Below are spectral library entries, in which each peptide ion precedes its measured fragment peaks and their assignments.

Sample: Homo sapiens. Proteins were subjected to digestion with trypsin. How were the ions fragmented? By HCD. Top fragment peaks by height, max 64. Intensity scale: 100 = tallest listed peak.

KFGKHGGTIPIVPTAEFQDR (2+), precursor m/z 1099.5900
moz = 159.092, y = 1
moz = 167.093, y = 3
moz = 175.119, y = 10, id = y1+
moz = 177.112, y = 2
moz = 183.149, y = 3
moz = 195.088, y = 23
moz = 195.105, y = 1
moz = 211.144, y = 5
moz = 234.099, y = 4
moz = 251.152, y = 1
moz = 252.110, y = 6, id = int(HGG)
moz = 283.177, y = 1
moz = 308.136, y = 1
moz = 309.131, y = 3
moz = 310.214, y = 2, id = int(PIV)
moz = 311.173, y = 1
moz = 325.162, y = 1
moz = 335.147, y = 22
moz = 353.157, y = 20, id = int(HGGT)
moz = 394.219, y = 3
moz = 399.190, y = 1, id = int(PTAE)
moz = 420.237, y = 8
moz = 421.235, y = 4
moz = 422.215, y = 8
moz = 430.221, y = 1
moz = 438.247, y = 17
moz = 448.231, y = 32
moz = 459.281, y = 1
moz = 466.242, y = 46
moz = 528.271, y = 2
moz = 565.271, y = 5, id = y4+
moz = 658.385, y = 4, id = b13-NH3++
moz = 659.378, y = 1
moz = 676.383, y = 4
moz = 757.438, y = 3
moz = 775.452, y = 8
moz = 789.346, y = 1
moz = 821.474, y = 1
moz = 860.953, y = 5
moz = 869.450, y = 7, id = y16++
moz = 869.955, y = 22
moz = 877.524, y = 1
moz = 946.425, y = 1, id = y8-NH3+
moz = 963.457, y = 26, id = y8+
moz = 969.436, y = 4
moz = 974.551, y = 1
moz = 1034.562, y = 4
moz = 1062.530, y = 8, id = y9+
moz = 1097.510, y = 1
moz = 1175.609, y = 3, id = y10+
moz = 1176.617, y = 4, id = y10+ iso1
moz = 1255.642, y = 1, id = y11-NH3+
moz = 1272.662, y = 78, id = y11+
moz = 1273.663, y = 100, id = y11+ iso1
moz = 1282.612, y = 3
moz = 1283.583, y = 6
moz = 1284.569, y = 3
moz = 1385.741, y = 4, id = y12+
moz = 1386.752, y = 6
moz = 1487.800, y = 2
moz = 1543.840, y = 5
moz = 1544.813, y = 8
moz = 1600.820, y = 1, id = y15+
moz = 1601.838, y = 6
Confidence: 99%